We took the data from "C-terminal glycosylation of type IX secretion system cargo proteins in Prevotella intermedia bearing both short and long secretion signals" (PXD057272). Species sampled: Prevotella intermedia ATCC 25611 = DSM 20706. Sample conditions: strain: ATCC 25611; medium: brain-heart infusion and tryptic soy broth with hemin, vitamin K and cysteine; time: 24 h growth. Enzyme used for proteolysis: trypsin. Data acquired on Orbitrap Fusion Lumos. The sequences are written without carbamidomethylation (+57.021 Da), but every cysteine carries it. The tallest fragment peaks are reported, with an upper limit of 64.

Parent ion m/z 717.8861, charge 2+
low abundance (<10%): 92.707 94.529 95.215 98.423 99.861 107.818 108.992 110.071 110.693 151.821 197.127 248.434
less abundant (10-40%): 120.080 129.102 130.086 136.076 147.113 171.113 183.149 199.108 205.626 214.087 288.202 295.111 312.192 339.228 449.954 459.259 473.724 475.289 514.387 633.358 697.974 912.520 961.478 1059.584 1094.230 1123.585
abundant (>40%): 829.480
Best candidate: TPIFM(+15.99)PVGTAGTVK
Confidence: confident, 99%
Other contenders: n/a
Chemical formula: C65H107N15O19S; Error: -0.8 ppm; Intensity explained: 66%; Bonds covered: 7 of 13; Neutral mass: 1433.758 Da
Peak labels:
- F immonium, 120.080
- y1-H2O, 129.102
- y1-NH3, 130.086
- y1, 147.113
- a2, 171.113
- internal PV, 197.127
- b2, 199.108
- internal FM(+15.99), 295.111
- b3, 312.192
- b4, 459.259
- y5, 475.289
- y7, 633.358
- y9, 829.480
- y10-CH4SO, 912.520
- y11-CH4SO, 1059.584
- y11, 1123.585